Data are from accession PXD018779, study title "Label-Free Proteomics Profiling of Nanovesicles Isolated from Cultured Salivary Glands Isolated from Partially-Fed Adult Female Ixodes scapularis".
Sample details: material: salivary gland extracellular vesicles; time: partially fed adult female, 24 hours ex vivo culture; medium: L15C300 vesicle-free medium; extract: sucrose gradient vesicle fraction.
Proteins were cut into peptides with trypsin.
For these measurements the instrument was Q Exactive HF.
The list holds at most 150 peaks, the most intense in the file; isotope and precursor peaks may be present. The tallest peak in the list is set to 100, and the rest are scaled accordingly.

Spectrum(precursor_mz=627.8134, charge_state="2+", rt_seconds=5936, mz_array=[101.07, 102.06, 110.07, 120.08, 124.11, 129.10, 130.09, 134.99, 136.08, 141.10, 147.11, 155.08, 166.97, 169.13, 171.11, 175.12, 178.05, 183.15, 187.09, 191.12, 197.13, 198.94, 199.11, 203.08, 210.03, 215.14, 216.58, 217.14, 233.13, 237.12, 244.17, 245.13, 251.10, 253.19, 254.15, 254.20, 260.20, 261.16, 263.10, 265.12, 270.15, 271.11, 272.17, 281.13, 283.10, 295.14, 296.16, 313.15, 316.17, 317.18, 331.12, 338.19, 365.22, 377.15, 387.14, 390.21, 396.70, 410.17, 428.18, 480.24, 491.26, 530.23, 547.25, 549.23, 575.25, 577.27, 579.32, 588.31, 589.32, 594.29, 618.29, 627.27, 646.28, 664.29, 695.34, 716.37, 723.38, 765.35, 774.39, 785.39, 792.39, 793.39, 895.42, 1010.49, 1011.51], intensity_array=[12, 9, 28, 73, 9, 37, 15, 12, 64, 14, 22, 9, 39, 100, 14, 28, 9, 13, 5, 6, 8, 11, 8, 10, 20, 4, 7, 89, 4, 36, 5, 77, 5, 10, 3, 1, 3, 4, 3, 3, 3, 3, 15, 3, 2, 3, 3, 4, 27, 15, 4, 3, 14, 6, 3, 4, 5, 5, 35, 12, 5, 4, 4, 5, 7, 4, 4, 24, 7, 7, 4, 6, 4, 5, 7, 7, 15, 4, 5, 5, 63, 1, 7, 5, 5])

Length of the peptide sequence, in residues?
11 residues long.

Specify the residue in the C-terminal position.
K, lysine.

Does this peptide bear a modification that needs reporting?
No, none.

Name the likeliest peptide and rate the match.
IMAFPTNDFAK
Confidence in the match: very high

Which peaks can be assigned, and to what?
120.08: imm(F), 129.10: y1-H2O, 130.09: y1-NH3, 147.11: y1, 217.14: a2, 245.13: b2, 313.15: PTN internal, 316.17: b3, 331.12: TND internal, 365.22: y3, 377.15: NDF internal, 396.70: y7(2+), 428.18: PTND internal, 480.24: y4, 577.27: y5-NH3, 594.29: y5, 695.34: y6, 774.39: y7-H2O, 792.39: y7, 1010.49: y9

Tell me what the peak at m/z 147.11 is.
m/z 147.11 is y1: the last residue (K), charge 1+.

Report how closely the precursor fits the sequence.
We calculate m/z 627.8130, so the error is +0.6 ppm.